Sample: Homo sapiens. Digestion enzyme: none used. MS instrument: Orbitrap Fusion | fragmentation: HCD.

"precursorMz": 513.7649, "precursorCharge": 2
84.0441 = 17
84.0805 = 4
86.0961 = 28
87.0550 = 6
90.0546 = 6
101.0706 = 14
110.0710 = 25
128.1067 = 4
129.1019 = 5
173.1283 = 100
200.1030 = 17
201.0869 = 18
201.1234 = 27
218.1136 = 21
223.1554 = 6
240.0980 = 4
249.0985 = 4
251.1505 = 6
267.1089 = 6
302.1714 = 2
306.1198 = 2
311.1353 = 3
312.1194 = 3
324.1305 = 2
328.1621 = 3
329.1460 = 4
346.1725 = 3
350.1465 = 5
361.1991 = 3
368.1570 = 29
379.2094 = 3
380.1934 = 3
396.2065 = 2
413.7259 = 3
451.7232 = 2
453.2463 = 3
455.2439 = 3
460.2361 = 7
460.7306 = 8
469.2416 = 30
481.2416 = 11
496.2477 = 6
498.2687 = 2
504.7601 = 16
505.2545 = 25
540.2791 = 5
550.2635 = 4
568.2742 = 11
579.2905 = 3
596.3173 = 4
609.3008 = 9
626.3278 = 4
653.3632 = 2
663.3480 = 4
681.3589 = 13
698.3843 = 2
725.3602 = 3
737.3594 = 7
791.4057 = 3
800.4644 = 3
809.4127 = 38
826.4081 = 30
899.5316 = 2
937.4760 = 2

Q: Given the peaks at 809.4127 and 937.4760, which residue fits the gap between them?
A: The residue matching the gap of 128.0633 is glutamine (Q), residue mass 128.0586.

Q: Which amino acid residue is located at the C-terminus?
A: That is alanine (A).

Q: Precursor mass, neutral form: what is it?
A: Result 1025.515 Da; calc: (m/z − 1.00728) × 2.

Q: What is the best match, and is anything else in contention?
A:
  SLTEHIQQA, confident, 99%

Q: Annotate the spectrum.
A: y1 at 90.0546 | y2 at 218.1136 | y3 at 346.1725 | y5 at 596.3173 | y6 at 725.3602 | y7 at 826.4081 | b2 at 201.1234 | b3 at 302.1714 | b5 at 568.2742 | b6 at 681.3589 | b7 at 809.4127 | b8 at 937.4760 | b8++ at 469.2416 | y2-H2O at 200.1030 | y2-NH3 at 201.0869 | y3-H2O at 328.1621 | y3-NH3 at 329.1460 | y5-NH3 at 579.2905 | b5-H2O at 550.2635 | b6-H2O at 663.3480 | b7-H2O at 791.4057 | b7-H2O++ at 396.2065 | b8-H2O++ at 460.2361 | b8-NH3++ at 460.7306 | a2 at 173.1283 | a5 at 540.2791 | a6 at 653.3632 | precursor-H2O++ at 504.7601 | precursor-NH3++ at 505.2545 | int HI-CO at 223.1554 | int EH-H2O at 249.0985 | int HI at 251.1505 | int EH at 267.1089 | int TEH-H2O at 350.1465 | int TEH at 368.1570 | int HIQ at 379.2094 | int EHI at 380.1934 | int LTEH at 481.2416 | immonium E-H2O at 84.0441 | immonium L/I at 86.0961 | immonium Q at 101.0706 | immonium H at 110.0710

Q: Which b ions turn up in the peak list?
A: b2, b3, b5, b6, b7 and b8.